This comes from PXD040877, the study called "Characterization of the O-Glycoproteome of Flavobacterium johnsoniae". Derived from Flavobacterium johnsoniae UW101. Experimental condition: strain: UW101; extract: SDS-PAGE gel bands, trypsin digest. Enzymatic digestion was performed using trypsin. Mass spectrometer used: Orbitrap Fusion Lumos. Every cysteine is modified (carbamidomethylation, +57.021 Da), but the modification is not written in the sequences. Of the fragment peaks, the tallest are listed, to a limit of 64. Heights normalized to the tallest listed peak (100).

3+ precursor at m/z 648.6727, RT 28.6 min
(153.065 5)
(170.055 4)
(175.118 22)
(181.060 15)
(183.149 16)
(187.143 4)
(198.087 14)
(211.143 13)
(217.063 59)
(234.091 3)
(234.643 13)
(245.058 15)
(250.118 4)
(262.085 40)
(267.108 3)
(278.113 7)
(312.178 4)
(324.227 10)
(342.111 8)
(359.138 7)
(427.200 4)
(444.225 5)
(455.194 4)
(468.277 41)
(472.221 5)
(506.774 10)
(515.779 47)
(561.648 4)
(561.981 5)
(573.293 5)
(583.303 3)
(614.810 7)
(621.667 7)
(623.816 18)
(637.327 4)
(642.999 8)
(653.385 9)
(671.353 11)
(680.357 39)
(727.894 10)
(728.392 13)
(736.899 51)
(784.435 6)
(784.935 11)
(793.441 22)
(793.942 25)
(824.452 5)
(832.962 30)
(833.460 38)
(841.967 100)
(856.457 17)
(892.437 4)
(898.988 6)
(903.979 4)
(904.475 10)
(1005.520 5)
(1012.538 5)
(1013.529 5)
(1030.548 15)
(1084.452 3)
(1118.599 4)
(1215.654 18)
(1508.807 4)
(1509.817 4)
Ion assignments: y1 +R = 175.12, y3 +HR = 468.28, y3^2 = 234.64, y4 +D = 583.30, y8 = 1030.55, y8^2 = 515.78, y9^2 +D = 573.29, y10^2 +T = 623.82, y11^2 +L = 680.36, y12^2 +L = 736.90, y13^2 +L = 793.44, y14^2 +P = 841.97, y14^3 = 561.65, y15^2 +N = 898.99, b2 +M[Oxidation]N = 262.09, b3 +P = 359.14, b4 +L = 472.22, y8-H2O = 1012.54, y8-NH3 = 1013.53, y8-H2O^2 = 506.77, y10-H2O^2 = 614.81, y11-H2O^2 = 671.35, y12-H2O^2 = 727.89, y12-NH3^2 = 728.39, y13-H2O^2 = 784.44, y13-NH3^2 = 784.94, y14-H2O^2 = 832.96, y14-NH3^2 = 833.46, b2-CH4SO = 198.09, b2-NH3 = 245.06, b3-NH3 = 342.11, b4-NH3 = 455.19, a2 = 234.09, a4 = 444.23, p-NH3^3 = 643.00, int PL-CO = 183.15, int PL = 211.14, int PLL = 324.23, int PLLLTD = 653.39, y14^3 isotope = 561.98, y13^2 isotope = 793.94
Sequences that fit: {"M[Oxidation]NPLLLTDGYKVDHRR": 0.99}
Calculated mass: 1943.0047 Da | Error: -4.3 ppm | Backbone bonds with an ion: 11 of 15 | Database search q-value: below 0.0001 | Observed mass: 1942.996 Da